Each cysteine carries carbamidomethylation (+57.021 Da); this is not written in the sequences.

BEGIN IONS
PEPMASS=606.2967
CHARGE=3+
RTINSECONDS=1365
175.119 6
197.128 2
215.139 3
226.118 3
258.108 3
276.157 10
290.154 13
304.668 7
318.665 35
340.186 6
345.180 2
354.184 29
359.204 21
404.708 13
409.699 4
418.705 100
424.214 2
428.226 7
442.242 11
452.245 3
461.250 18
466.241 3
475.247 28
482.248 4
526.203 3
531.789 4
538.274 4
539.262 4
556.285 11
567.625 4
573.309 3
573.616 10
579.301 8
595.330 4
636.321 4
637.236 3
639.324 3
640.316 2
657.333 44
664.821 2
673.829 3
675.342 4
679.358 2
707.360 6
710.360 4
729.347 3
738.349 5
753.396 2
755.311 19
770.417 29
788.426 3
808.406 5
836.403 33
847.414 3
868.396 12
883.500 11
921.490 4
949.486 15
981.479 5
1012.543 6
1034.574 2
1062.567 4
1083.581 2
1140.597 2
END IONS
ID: ARVDHGAEIITQS[Phospho]PSR [confident, 98%]
Molecular formula: C72H122N25O28P; Calculated monoisotopic mass: 1815.8629 Da; Share of listed intensity explained: 80%; From protein: Microtubule-associated protein 2 (Map2, P20357); Species: Mus musculus; Precursor neutral mass: 1815.868 Da; Order not fixed by the main ion series: A1-D4, T11-Q12, P14-S15
Fragment ions: 175.12 (y1 +R) | 359.20 (y3 +PS) | 526.20 (y4 +S[Phospho]) | 755.31 (y6 +TQ) | 868.40 (y7 +I) | 981.48 (y8 +I) | 442.24 (b4) | 579.30 (b5 +H) | 290.15 (b5^2+) | 636.32 (b6 +G) | 318.67 (b6^2+) | 707.36 (b7 +A) | 354.18 (b7^2+) | 836.40 (b8 +E) | 418.71 (b8^2+) | 949.49 (b9 +I) | 475.25 (b9^2+) | 1062.57 (b10 +I) | 531.79 (b10^2+) | 428.23 (y4-H3PO4) | 556.29 (y5-H3PO4) | 637.24 (y5-NH3) | 657.33 (y6-H3PO4) | 770.42 (y7-H3PO4) | 883.50 (y8-H3PO4) | 1012.54 (y9-H3PO4) | 1083.58 (y10-H3PO4) | 1140.60 (y11-H3PO4) | 345.18 (b7-H2O^2+) | 409.70 (b8-H2O^2+) | 466.24 (b9-H2O^2+) | 573.31 (b11-H2O^2+) | 808.41 (a8) | 921.49 (a9) | 1034.57 (a10) | 197.13 (int(IT-H2O)) | 215.14 (int(IT)) | 258.11 (int(GAE))

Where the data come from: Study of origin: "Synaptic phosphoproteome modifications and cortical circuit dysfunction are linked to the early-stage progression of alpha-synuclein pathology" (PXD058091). The sample derives from Mus musculus. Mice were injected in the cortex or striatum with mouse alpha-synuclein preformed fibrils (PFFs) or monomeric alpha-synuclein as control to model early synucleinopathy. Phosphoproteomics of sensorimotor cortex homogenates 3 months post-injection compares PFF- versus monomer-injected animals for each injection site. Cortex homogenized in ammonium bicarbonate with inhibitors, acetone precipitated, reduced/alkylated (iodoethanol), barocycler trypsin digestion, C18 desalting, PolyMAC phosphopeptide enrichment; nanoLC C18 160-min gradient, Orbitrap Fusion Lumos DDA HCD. Recorded for this sample: strain: C57; material: sensorimotor cortex homogenate; treatment: monomeric alpha-synuclein (control); time: 3 months post-injection; extract: phosphopeptide enrichment (PolyMAC). The protease used was trypsin. Spectra were recorded on Orbitrap Fusion Lumos using HCD fragmentation.